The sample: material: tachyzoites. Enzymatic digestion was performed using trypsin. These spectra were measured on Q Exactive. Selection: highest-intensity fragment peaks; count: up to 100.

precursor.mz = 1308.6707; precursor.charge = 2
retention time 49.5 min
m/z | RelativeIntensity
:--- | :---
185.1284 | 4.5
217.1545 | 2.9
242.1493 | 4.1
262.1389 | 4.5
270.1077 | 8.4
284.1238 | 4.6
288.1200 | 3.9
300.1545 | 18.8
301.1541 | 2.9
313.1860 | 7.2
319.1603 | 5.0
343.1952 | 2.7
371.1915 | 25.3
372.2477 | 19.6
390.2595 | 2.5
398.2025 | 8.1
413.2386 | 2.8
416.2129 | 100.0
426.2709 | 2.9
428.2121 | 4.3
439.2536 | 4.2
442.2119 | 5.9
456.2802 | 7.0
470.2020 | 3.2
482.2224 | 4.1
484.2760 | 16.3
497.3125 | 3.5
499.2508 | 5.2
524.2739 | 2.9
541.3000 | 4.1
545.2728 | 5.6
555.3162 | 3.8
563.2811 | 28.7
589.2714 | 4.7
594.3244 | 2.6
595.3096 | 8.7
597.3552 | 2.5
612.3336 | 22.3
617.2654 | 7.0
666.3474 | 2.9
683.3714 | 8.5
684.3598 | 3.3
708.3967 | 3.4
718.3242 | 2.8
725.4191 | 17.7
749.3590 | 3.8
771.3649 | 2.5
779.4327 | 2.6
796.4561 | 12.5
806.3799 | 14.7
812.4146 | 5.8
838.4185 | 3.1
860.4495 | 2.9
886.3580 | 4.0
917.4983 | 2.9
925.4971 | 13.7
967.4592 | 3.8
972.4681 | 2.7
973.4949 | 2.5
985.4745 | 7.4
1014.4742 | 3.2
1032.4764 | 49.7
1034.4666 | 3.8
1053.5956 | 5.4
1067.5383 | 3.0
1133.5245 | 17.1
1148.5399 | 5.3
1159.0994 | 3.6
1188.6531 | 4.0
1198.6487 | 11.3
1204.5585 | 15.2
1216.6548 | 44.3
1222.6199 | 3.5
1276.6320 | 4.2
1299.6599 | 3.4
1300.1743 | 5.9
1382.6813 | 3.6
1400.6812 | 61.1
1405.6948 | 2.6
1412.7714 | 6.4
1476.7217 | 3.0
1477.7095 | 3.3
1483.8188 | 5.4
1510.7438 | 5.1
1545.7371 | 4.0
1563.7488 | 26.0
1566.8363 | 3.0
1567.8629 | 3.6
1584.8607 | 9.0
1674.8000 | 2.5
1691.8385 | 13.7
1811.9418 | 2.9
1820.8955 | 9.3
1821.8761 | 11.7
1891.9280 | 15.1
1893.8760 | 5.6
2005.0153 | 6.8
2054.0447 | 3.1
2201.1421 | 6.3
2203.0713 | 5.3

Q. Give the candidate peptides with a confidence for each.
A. ALDALQLAEKYPVATPEGWFPGDK, secure, 99%

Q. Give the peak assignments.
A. 416.2129 (y4); 1400.6812 (y13); 1032.4764 (y9); 1216.6548 (b11); 563.2811 (y5); 1563.7488 (y14); 371.1915 (b4); 612.3336 (b6); 300.1545 (b3); 725.4191 (b7); 1133.5245 (y10); 484.2760 (b5); 1204.5585 (y11); 1891.9280 (y17); 806.3799 (y7); 925.4971 (b9); 1691.8385 (y15); 796.4561 (b8); 1198.6487 (b11-H2O); 1820.8955 (y16); 1584.8607 (b15); 595.3096 (b6-NH3); 270.1077 (internal-PGD); 398.2025 (y4-H2O); 313.1860 (internal-ALQ); 456.2802 (a5); 2005.0153 (y18); 1412.7714 (b13); 2201.1421 (b20); 545.2728 (y5-H2O); 1483.8188 (b14); 1053.5956 (b10); 319.1603 (y3); 284.1238 (internal-PEG); 262.1389 (y2); 185.1284 (b2); 428.2121 (internal-DALQ); 242.1493 (internal-LQ); 1188.6531 (a11); 1545.7371 (y14-H2O); 749.3590 (y6); 1159.0994 (y21^2); 1382.6813 (y13-H2O); 1299.6599 (precursor-H2O^2); 708.3967 (b7-NH3); 1014.4742 (y9-H2O); 470.2020 (internal-PEGW); 2054.0447 (b19); 1566.8363 (b15-H2O); 301.1541 (y3-H2O); 426.2709 (internal-ALQL); 413.2386 (internal-LDAL); 343.1952 (a4); 594.3244 (b6-H2O); 779.4327 (b8-NH3); 1674.8000 (y15-NH3)

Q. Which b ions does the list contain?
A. b2, b3, b4, b5, b6, b7, b8, b9, b10, b11, b13, b14, b15, b19 and b20.

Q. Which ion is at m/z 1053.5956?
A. The signal at m/z 1053.5956 is annotated b10: the first 10 residues (ALDALQLAEK), charge 1+.